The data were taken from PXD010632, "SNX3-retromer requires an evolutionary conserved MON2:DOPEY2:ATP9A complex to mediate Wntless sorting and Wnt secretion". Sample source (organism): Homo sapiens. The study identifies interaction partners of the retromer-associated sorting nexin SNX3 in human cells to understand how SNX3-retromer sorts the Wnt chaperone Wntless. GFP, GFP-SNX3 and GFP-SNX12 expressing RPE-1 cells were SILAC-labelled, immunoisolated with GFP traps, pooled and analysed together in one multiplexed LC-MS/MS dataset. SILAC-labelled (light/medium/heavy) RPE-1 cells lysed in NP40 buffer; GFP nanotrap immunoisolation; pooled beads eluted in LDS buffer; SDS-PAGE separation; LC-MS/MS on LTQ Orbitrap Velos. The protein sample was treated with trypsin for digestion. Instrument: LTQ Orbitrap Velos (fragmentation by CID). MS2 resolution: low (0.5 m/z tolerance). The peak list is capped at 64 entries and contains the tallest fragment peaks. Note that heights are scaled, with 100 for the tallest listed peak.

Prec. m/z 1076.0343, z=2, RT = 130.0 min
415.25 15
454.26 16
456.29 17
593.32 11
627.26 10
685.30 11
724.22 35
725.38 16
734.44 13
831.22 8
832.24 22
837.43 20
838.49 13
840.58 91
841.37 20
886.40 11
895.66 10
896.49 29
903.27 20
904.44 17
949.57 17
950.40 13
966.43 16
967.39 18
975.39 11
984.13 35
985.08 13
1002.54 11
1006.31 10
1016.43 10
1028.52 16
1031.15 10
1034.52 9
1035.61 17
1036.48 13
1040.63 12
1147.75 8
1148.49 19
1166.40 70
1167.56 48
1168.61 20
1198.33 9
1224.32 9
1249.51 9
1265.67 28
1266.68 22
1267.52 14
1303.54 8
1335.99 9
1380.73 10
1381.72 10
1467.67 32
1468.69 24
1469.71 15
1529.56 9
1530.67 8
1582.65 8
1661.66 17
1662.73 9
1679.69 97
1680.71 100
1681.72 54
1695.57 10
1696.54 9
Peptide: AIGTEPDSDVLSEIMHSFAK(+4), probability 99%
Elemental formula: C93H143[2H]4N23O33S; Error: +1.7 ppm; Intensity explained: 63%; Bond coverage: 13 of 19; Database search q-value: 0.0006; Organism: Homo sapiens; Order not fixed by the main ion series: G3-E5, L11-S12, S17-K20
Identified fragments:
- 454.26: b5-H2O
- 456.29: y4
- 593.32: y5
- 724.22: y6
- 725.38: y6 M+1
- 734.44: y13++
- 837.43: y7
- 838.49: y7 M+1
- 840.58: y15++
- 886.40: b9
- 966.43: y8
- 967.39: b10-H2O
- 984.13: y18++
- 1040.63: y19++
- 1148.49: y10-H2O
- 1166.40: y10
- 1167.56: y10 M+1
- 1265.67: y11
- 1266.68: y11 M+1
- 1380.73: y12
- 1381.72: y12 M+1
- 1467.67: y13
- 1468.69: y13 M+1
- 1582.65: y14
- 1661.66: y15-H2O
- 1662.73: y15-H2O M+1
- 1679.69: y15
- 1680.71: y15 M+1
- 1695.57: b16
- 1696.54: b16 M+1